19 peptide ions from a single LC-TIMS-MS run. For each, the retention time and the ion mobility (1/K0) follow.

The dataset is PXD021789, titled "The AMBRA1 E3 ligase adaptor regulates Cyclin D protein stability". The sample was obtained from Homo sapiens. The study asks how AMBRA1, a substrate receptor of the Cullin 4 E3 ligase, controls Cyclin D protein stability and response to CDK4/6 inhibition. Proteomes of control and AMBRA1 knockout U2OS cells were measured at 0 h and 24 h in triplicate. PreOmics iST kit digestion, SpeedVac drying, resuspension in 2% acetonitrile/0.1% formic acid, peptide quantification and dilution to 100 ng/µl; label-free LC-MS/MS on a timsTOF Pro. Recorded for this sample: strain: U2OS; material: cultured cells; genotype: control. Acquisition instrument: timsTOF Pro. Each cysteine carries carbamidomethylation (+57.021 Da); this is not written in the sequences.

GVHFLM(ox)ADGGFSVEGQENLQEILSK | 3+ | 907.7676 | 29.2 min | 1.020
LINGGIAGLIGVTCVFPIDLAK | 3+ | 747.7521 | 39.8 min | 0.920
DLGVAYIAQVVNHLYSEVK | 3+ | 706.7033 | 40.9 min | 0.952
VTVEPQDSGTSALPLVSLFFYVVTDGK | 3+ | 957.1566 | 47.1 min | 1.185
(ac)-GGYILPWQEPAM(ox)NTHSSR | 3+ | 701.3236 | 25.8 min | 0.954
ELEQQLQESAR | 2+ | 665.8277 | 11.1 min | 0.950
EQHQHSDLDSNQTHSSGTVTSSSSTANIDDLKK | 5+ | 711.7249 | 10.2 min | 1.007
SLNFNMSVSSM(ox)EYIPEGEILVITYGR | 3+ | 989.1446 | 36.1 min | 1.184
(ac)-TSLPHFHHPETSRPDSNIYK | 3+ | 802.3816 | 25.4 min | 0.962
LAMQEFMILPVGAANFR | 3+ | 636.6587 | 36.0 min | 0.950
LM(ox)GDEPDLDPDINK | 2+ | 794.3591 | 16.0 min | 1.037
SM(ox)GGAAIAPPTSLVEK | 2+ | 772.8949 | 18.3 min | 1.035
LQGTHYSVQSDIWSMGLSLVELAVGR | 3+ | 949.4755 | 45.1 min | 1.052
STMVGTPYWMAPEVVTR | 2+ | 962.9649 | 26.6 min | 1.164
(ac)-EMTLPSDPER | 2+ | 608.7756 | 14.2 min | 0.914
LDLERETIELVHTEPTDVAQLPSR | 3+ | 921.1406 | 26.5 min | 1.042
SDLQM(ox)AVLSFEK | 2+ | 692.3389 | 22.7 min | 0.979
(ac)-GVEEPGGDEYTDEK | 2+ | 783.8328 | 14.4 min | 1.014
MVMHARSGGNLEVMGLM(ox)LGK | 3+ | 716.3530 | 23.5 min | 0.899